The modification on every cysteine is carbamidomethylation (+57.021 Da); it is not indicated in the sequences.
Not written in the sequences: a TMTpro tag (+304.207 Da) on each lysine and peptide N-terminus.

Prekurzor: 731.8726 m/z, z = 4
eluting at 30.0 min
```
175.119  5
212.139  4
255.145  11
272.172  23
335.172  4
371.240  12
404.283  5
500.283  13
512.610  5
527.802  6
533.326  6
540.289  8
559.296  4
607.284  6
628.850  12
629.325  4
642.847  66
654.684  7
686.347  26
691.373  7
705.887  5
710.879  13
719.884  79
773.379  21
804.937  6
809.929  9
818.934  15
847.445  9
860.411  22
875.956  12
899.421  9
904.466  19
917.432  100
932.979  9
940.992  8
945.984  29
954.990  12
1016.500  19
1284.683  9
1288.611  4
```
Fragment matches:
m/z 175.119: y1
m/z 255.145: y2-NH3
m/z 272.172: y2
m/z 371.240: y3
m/z 404.283: b1
m/z 500.283: y4
m/z 512.610: b11+++
m/z 527.802: b6++
m/z 533.326: b2
m/z 629.325: y5
m/z 642.847: b8++
m/z 686.347: y6
m/z 691.373: b9++
m/z 710.879: b10-H2O++
m/z 719.884: b10++
m/z 773.379: y7
m/z 809.929: b12-H2O++
m/z 818.934: b12++
m/z 847.445: b13++
m/z 860.411: y8
m/z 875.956: b14++
m/z 899.421: y9-H2O
m/z 904.466: b15++
m/z 917.432: y9
m/z 945.984: b16-H2O++
m/z 954.990: b16++
m/z 1016.500: y10
m/z 1284.683: b8
m/z 1288.611: y14
First choice: VEHLRDTEPGPTGGGTVGSSGEEVPR
How sure: almost certain, 99%
Modifications: only the fixed ones
Molecular formula: C116[13C]7H199N35[15N]2O45
Calculated mass: 2923.4596 Da
Matched intensity: 88%
Bonds covered: 21 of 25
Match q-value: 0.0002
Observed mass: 2923.461 Da
Order not fixed by the main ion series: H3-D6, T7-E8

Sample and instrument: The sample under study is from Mus musculus. Sample conditions: material: cerebellum; tmt mix: wild type and Fmr1 knockout. The proteins underwent trypsin digestion. These are HCD spectra acquired on Orbitrap Eclipse.